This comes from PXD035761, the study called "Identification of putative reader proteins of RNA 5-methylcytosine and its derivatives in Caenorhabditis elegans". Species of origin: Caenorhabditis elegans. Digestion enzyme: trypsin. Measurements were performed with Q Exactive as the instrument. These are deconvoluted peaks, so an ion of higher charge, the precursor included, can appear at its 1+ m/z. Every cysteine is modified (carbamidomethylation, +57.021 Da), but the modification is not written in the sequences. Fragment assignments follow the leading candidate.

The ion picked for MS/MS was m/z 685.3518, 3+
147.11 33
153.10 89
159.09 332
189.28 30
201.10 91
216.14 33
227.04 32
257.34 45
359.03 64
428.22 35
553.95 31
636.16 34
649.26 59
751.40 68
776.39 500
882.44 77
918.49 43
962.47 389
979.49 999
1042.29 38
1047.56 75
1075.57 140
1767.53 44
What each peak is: 147.11 (y1), 159.09 (imm W), 649.26 (internal PMYEQ), 751.40 (y6), 776.39 (b6), 882.44 (y7), 962.47 (b7), 979.49 (y8), 1047.56 (a8), 1075.57 (b8)
Assignment: RLTFEEWLPMYEQLAK (0.90)
PTMs: none; Elemental formula: C96H144N22O26S; Monoisotopic mass: 2053.0343 Da; Precursor mass error: -0.3 ppm; Bonds covered: 6 of 15; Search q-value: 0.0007; Species: Caenorhabditis elegans; Neutral mass: 2053.034 Da